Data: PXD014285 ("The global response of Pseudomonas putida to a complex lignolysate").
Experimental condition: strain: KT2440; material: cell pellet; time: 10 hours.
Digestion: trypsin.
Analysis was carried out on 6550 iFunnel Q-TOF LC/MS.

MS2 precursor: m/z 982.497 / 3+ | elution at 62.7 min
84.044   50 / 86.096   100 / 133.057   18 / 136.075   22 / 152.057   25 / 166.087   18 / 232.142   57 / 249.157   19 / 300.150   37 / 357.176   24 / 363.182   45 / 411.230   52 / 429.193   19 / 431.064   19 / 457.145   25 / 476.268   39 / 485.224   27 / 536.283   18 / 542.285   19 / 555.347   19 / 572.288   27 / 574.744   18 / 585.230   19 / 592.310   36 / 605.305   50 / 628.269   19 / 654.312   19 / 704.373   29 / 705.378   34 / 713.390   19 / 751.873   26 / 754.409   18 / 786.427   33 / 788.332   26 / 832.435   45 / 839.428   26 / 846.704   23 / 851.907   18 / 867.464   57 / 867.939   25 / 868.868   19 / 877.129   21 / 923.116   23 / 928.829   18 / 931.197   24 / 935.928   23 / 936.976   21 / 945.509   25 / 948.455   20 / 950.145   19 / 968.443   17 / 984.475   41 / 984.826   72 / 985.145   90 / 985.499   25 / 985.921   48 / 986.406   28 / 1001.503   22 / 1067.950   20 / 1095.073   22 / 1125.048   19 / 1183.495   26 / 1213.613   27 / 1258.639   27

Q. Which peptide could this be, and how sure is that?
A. GELEITDLNNLYLQQQQLQVEIMGR
Confidence: near certain

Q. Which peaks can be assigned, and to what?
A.
232.142	y2
363.182	y3
476.268	y4
605.305	y5
704.373	y6
832.435	y7
945.509	y8
867.464	y14++
300.150	b3
429.193	b4
542.285	b5
985.499	b9
592.310	y10-H2O++
968.443	b9-NH3
357.176	internal QVE
84.044	E-H2O immonium
86.096	L/I immonium
136.075	Y immonium

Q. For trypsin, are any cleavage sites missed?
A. Zero missed sites.

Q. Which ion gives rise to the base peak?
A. The m/z 86.096 peak is L/I immonium, meaning the immonium ion of leucine or isoleucine.

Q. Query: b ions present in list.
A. b3, b4, b5 and b9.